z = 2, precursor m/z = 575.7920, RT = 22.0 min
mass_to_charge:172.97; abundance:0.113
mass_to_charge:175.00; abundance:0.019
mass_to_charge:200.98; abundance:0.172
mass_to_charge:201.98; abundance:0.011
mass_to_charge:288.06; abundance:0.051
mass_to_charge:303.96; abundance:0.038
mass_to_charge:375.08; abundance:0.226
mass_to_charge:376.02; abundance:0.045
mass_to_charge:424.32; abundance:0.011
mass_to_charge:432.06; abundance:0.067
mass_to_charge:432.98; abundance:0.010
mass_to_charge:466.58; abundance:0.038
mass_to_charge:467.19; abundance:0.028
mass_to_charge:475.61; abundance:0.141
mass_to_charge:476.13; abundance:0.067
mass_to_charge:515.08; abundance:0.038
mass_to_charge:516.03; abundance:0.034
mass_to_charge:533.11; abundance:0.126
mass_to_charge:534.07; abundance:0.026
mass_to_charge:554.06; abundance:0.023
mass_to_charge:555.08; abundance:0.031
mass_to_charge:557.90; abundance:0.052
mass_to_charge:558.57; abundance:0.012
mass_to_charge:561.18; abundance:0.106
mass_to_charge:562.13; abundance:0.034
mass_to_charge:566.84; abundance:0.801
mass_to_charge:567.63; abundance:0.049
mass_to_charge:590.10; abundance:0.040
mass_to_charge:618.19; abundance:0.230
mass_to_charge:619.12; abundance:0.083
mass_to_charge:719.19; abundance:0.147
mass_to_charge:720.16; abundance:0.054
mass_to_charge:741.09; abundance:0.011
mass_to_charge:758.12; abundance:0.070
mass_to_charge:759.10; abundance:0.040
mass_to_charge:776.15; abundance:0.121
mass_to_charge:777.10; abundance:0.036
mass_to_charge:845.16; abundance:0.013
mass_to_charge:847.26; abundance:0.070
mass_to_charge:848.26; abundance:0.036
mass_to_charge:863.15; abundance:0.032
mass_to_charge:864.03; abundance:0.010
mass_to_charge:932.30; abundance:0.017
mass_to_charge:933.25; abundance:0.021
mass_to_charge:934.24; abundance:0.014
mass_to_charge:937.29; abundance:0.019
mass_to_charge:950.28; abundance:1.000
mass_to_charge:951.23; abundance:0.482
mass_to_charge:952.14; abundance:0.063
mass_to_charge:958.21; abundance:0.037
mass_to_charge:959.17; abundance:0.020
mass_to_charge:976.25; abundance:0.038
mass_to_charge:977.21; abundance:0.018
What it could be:
1. TVCQTGWSLR | 0.90
Modified residues: none
Calculated mass: 1149.5601 Da
Mass error: +8.1 ppm
Matched intensity: 89%
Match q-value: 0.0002
Species: Homo sapiens
Order taken from the database: T1-V2
Interpreted peaks: 175.00 -> y1+; 288.06 -> y2+; 375.08 -> y3+; 561.18 -> y4+; 618.19 -> y5+; 719.19 -> y6+; 847.26 -> y7+; 950.28 -> y8+; 475.61 -> y8++; 200.98 -> b2+; 303.96 -> b3+; 432.06 -> b4+; 533.11 -> b5+; 590.10 -> b6+; 776.15 -> b7+; 863.15 -> b8+; 976.25 -> b9+; 932.30 -> y8-H2O+; 933.25 -> y8-NH3+; 515.08 -> b5-H2O+; 758.12 -> b7-H2O+; 958.21 -> b9-H2O+; 172.97 -> a2+; 566.84 -> p-H2O++; 376.02 -> y3+ iso1; 432.98 -> b4+ iso1; 534.07 -> b5+ iso1; 619.12 -> y5+ iso1; 720.16 -> y6+ iso1; 777.10 -> b7+ iso1; 848.26 -> y7+ iso1; 864.03 -> b8+ iso1; 934.24 -> y8-NH3+ iso1; 951.23 -> y8+ iso1; 959.17 -> b9-H2O+ iso1; 977.21 -> b9+ iso1

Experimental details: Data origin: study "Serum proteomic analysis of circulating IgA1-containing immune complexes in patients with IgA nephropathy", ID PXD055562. Sample source (organism): Homo sapiens. Digest: trypsin. Spectra were acquired on LTQ Orbitrap Velos. Fragment m/z values are accurate only to about 0.5.